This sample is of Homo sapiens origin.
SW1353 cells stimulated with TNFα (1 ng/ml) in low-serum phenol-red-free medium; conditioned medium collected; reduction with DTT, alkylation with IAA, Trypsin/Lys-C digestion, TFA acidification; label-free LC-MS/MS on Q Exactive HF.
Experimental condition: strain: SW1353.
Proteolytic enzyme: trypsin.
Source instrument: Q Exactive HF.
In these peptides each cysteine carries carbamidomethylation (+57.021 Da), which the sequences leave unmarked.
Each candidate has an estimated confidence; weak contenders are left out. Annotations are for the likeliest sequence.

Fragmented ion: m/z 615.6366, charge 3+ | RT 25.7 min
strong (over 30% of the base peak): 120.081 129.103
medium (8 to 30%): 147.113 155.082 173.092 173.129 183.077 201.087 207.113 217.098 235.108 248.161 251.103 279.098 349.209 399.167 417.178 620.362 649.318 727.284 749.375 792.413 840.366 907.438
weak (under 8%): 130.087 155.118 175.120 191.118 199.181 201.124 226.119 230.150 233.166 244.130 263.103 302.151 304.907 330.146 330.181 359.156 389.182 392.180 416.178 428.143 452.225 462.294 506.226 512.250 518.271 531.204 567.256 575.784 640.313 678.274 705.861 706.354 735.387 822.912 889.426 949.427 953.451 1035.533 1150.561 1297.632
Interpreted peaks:
- y1 +K, 147.11
- y2 +T, 248.16
- y3 +T, 349.21
- y4 +I, 462.29
- y6 +GT, 620.36
- y7 +D, 735.39
- y8 +G, 792.41
- y9 +D, 907.44
- y10 +K, 1035.53
- y10^2, 518.27
- y11 +D, 1150.56
- y11^2, 575.78
- y12 +F, 1297.63
- y12^2, 649.32
- y13^2 +L, 705.86
- y14^2 +S, 749.38
- y15^2 +F, 822.91
- b2 +EA, 201.09
- y1-H2O, 129.10
- y1-NH3, 130.09
- y2-H2O, 230.15
- y9-H2O, 889.43
- y12-H2O^2, 640.31
- b2-H2O, 183.08
- b3-H2O, 330.15
- b4-H2O, 417.18
- a2, 173.09
- int. SL-CO, 173.13
- int. SL, 201.12
- int. FS-CO, 207.11
- int. FS-H2O, 217.10
- int. FS, 235.11
- int. DK, 244.13
- int. FD, 263.10
- int. DKD, 359.16
- int. DKDG, 416.18
- int. FDKD, 506.23
- imm(F), 120.08
Proposed peptide: EAFSLFDKDGDGTITTK
How sure: high
PTMs: none | Chemical formula: C81H125N19O30 | Calculated mass: 1843.8840 Da | Protein match: Calmodulin-1 (CALM1, P0DP23) | Measured neutral mass: 1843.888 Da